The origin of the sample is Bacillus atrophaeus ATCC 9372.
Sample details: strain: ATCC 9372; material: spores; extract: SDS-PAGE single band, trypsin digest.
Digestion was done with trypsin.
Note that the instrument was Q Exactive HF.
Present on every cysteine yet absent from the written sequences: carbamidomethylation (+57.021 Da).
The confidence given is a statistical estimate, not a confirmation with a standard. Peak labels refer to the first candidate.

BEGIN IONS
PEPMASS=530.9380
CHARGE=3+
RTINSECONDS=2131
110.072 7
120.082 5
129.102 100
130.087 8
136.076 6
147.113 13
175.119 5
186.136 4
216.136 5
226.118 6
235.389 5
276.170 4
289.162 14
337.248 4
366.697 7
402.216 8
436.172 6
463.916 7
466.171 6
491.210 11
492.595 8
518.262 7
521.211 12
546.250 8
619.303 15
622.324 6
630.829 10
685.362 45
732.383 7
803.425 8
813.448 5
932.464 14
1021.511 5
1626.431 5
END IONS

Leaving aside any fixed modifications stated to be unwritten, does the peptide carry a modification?
No reportable modification.

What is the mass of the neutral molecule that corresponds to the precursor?
Using (m/z − 1.00728) × 3, the mass is 1589.792 Da.

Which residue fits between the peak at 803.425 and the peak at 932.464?
The difference is 129.039, which corresponds to glutamate (E), residue mass 129.043.

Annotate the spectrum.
{"y1 +K": 147.11, "y4 +DND": 491.21, "y5 +K": 619.30, "y6 +I": 732.38, "y6++": 366.70, "y7 +A": 803.43, "y7++": 402.22, "y8 +E": 932.46, "y11++ +NTL": 630.83, "y13+++ +SK": 492.60, "b5": 546.25, "y1-H2O": 129.10, "y1-NH3": 130.09}

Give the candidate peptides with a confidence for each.
1. DSKNTLEAIKDNDK (99%)